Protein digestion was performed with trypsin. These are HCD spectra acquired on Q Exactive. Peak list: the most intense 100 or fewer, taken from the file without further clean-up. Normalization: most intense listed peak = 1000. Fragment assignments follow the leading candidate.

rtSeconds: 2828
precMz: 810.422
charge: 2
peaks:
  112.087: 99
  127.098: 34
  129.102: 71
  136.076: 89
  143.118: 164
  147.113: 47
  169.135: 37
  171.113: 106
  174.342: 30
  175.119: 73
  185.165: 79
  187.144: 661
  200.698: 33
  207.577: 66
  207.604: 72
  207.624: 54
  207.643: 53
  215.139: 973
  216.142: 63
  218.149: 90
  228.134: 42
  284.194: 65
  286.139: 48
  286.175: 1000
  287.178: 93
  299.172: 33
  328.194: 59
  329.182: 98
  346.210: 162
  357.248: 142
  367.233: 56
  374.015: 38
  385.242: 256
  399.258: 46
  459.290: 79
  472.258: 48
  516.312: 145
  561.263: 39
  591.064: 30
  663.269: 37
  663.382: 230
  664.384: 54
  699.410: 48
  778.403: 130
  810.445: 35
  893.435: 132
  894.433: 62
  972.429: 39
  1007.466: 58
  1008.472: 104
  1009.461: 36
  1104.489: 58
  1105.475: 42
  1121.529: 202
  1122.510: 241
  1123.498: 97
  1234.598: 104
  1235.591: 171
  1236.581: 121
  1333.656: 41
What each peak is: 129.10 y1-18, 143.12 int(AV-28), 147.11 y1, 171.11 int(AV), 187.14 a2, 215.14 b2, 216.14 b2 M+1, 218.15 y2, 228.13 int(IN), 284.19 int(LAV), 286.18 b3, 287.18 b3 M+1, 299.17 int(GLQ), 329.18 y3-17, 346.21 y3, 357.25 a4, 367.23 b4-18, 385.24 b4, 459.29 y4, 516.31 y5, 663.38 y6, 664.38 y6 M+1, 778.40 y7, 893.44 y8, 894.43 y8 M+1, 1008.47 y9, 1104.49 y10-18, 1105.48 y10-17, 1122.51 y10, 1235.59 y11
Candidate: TLAVINDN(deam)DFGLQAK (confidence 98%)
Calculated monoisotopic mass: 1618.8203 Da